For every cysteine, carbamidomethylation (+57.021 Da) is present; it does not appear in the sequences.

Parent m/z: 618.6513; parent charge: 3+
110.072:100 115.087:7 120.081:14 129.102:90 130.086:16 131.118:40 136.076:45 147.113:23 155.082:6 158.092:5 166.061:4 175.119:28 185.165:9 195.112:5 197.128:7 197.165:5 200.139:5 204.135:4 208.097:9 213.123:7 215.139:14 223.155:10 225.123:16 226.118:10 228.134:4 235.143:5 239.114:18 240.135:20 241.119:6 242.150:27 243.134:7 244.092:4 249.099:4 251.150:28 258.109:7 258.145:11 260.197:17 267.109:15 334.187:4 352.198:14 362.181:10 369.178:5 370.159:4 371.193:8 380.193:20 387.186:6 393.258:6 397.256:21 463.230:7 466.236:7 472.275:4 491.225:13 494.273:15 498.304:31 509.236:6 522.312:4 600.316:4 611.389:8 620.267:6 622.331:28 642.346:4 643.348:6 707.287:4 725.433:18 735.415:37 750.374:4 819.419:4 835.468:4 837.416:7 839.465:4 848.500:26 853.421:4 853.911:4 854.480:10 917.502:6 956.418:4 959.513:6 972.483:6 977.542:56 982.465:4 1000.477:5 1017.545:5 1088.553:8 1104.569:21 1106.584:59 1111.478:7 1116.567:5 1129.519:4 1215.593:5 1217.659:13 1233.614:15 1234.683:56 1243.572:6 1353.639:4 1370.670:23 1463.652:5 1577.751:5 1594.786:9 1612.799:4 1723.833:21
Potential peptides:
1. LQELHESYENITHLK	0.99
Intensity explained: 46% | Bonds covered: 13 of 14
Fragment assignments:
  147.11 y1
  260.20 y2
  397.26 y3
  498.30 y4
  611.39 y5
  725.43 y6
  854.48 y7
  1017.55 y8
  1104.57 y9
  1233.61 y10
  1370.67 y11
  1612.80 y13
  242.15 b2
  371.19 b3
  750.37 b6
  837.42 b7
  1000.48 b8
  1129.52 b9
  1243.57 b10
  129.10 y1-H2O
  130.09 y1-NH3
  1215.59 y10-H2O
  1353.64 y11-NH3
  1594.79 y13-H2O
  1723.83 y14-NH3
  225.12 b2-NH3
  982.47 b8-H2O
  972.48 a8
  334.19 internal ITH-H2O
  352.20 internal ITH
  362.18 internal ELH-H2O
  380.19 internal ELH
  509.24 internal ELHE
  110.07 immonium H
  136.08 immonium Y

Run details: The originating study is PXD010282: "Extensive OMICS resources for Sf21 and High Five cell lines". Species in the dataset: Spodoptera frugiperda and Trichoplusia ni. Experimental condition: strain: Sf21; material: cells; extract: tryptic peptides, high pH reversed-phase prefractionated; method: MaxQuant Andromeda peak list, HCD FTMS. enzyme=trypsin. Processing: isotope clusters collapsed and converted to charge 1; other peaks left as measured.